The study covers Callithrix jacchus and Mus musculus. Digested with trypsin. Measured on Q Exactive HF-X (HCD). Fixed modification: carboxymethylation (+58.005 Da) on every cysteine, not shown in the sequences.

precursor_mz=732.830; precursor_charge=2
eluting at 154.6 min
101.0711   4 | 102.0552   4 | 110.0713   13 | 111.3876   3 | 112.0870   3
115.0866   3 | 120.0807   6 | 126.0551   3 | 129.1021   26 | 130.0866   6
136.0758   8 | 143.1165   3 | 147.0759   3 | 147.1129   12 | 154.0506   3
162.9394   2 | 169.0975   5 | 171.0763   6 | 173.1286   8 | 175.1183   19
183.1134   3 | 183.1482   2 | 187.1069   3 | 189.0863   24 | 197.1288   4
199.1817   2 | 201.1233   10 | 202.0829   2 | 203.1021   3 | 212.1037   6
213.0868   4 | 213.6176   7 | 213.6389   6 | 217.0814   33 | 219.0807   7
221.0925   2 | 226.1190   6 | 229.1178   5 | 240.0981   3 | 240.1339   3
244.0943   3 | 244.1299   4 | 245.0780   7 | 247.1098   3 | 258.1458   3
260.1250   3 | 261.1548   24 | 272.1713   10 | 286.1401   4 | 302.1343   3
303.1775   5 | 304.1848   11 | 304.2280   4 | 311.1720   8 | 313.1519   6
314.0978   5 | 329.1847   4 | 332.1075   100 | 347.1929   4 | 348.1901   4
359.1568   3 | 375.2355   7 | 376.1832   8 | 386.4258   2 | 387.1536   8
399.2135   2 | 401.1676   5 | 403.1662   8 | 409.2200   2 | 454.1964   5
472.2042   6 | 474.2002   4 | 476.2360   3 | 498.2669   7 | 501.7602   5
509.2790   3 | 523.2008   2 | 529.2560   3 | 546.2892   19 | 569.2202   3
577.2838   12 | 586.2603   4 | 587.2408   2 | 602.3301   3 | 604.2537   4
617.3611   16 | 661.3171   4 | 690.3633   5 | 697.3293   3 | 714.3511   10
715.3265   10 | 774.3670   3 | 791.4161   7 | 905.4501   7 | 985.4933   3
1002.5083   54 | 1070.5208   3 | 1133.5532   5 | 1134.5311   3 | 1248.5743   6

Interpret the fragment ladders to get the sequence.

For the precursor at m/z 732.830 in charge state 2+, the neutral mass is 1463.645 Da.

y series from the C-terminal end, starting value H2O + H+ (19.018):
y1 147.1129: +128.0951 = K
y3 347.1929: +200.0800 = a gap, perhaps A + E
y4 476.2360: +129.0431 = E
y5 577.2838: +101.0478 = T
y6 690.3633: +113.0795 = L/I
y7 791.4161: +101.0528 = T
y8 905.4501: +114.0340 = N
y9 1002.5083: +97.0582 = P
y10 1133.5532: +131.0449 = M
y11 1248.5743: +115.0211 = D
Remainder from the last y ion to MH+: 216.08 = a gap, perhaps D + T, or E + S

Reading the b ions from the N-terminus, with a proton (1.007) as the start:
b2 217.0814: +216.0741 = a gap, perhaps D + T, or E + S
b3 332.1075: +115.0261 = D

Reading, N- to C-terminus: <gap 216.0741>DMPNTLTE<gap 200.0800>K (unresolved stretches are given as masses). Each L may be isoleucine.

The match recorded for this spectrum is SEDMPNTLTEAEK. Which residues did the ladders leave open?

Gap 216.0741 -> SE (216.075)
Gap 200.0800 -> AE (200.080)
The peptide's calculated mass is 1463.645 Da.

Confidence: 99%
Annotated peaks:
imm(E)	102.0552
y1-H2O	129.1021
y1-NH3	130.0866
y1	147.1129
a2	189.0863
b2	217.0814
y2-H2O	258.1458
int. TEA	302.1343
int. PNT	313.1519
b3-H2O	314.0978
y3-H2O	329.1847
b3	332.1075
y3	347.1929
y4	476.2360
y9^2	501.7602
y5	577.2838
y6	690.3633
y7	791.4161
y8	905.4501
y9-NH3	985.4933
y9	1002.5083
y10	1133.5532
y11	1248.5743